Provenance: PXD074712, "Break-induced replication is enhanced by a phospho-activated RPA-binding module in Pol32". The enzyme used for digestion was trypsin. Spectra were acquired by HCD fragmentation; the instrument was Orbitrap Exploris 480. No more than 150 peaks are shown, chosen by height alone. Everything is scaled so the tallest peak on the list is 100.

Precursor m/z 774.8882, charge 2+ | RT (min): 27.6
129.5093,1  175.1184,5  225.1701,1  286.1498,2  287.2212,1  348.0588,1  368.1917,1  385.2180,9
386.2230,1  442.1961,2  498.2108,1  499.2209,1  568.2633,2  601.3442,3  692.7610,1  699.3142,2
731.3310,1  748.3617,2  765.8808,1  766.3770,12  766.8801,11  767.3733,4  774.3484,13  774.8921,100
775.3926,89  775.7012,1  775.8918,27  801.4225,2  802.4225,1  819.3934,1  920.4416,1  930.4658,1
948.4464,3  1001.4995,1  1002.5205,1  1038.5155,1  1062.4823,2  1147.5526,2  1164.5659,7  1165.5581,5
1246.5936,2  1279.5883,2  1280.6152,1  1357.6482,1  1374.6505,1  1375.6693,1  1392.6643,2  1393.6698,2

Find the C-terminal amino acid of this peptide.
R, that is, arginine.

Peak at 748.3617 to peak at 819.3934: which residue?
Delta = 71.0317; match: alanine (A) (residue mass 71.0371).

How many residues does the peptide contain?
The peptide has 13 residues.

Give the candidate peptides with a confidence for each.
1. RIDYAEAENLAQR (0.99)

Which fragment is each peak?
[(774.8921, "p^2+"), (775.3926, "p^2+ M+1"), (775.8918, "p^2+ M+2"), (766.3770, "p-NH3^2+"), (766.8801, "p-NH3^2+ M+1"), (385.2180, "b3"), (1164.5659, "y10"), (175.1184, "y1"), (948.4464, "b8"), (601.3442, "y5"), (1062.4823, "b9"), (748.3617, "b6"), (286.1498, "y2-NH3"), (1392.6643, "y12"), (801.4225, "y7"), (1279.5883, "y11"), (1246.5936, "b11"), (1393.6698, "y12 M+1"), (1147.5526, "y10-NH3"), (1374.6505, "b12"), (731.3310, "b6-NH3"), (386.2230, "b3 M+1"), (802.4225, "y7 M+1"), (819.3934, "b7"), (930.4658, "y8"), (1001.4995, "y9"), (765.8808, "p-H2O^2+"), (368.1917, "b3-NH3"), (1357.6482, "b12-NH3"), (920.4416, "a8")]

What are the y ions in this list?
y1, y5, y7, y8, y9, y10, y11 and y12.

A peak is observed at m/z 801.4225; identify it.
m/z 801.4225 is identified as y7, representing the last 7 residues (AENLAQR), charge 1+.

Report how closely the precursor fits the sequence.
The deviation from the calculated m/z of 774.8919 is -4.8 ppm.